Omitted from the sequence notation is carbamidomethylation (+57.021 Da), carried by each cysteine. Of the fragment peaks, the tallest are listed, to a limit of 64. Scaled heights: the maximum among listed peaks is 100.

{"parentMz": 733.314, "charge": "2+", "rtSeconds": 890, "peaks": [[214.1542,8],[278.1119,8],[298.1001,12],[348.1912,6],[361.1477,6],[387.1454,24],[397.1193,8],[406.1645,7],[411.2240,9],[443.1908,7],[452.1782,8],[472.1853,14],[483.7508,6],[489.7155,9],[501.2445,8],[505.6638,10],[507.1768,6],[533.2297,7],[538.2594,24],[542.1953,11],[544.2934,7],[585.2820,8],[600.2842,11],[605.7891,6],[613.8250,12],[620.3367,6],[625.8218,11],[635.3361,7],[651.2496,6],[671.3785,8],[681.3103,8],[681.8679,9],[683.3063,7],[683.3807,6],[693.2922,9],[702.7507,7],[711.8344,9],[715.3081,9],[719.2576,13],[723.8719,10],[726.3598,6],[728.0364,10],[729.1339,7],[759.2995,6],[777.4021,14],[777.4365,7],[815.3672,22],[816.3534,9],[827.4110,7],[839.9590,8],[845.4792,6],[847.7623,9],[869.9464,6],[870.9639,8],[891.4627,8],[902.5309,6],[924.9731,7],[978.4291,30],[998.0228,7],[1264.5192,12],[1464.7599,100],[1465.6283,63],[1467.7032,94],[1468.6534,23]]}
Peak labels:
m/z 298.1001: b3-H2O
m/z 387.1454: b4
m/z 489.7155: y7(2+)
m/z 538.2594: y4
m/z 651.2496: b6
m/z 683.3063: y5-H2O
m/z 815.3672: y6
m/z 978.4291: y7
ID: EADATYNYFDTR (fairly high)
Modifications: none
Molecular formula: C64H88N16O24
Monoisotopic mass: 1464.6157 Da
Matched intensity: 16%
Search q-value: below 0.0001
Protein: MscS Mechanosensitive ion channel (Amuc_1887, B2UN90)
Residues: 90-101
Species: Akkermansia muciniphila

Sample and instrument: The sample analysed here came from Akkermansia muciniphila ATCC BAA-835. The peptides come from proteins digested with trypsin. MS/MS acquired on timsTOF Pro.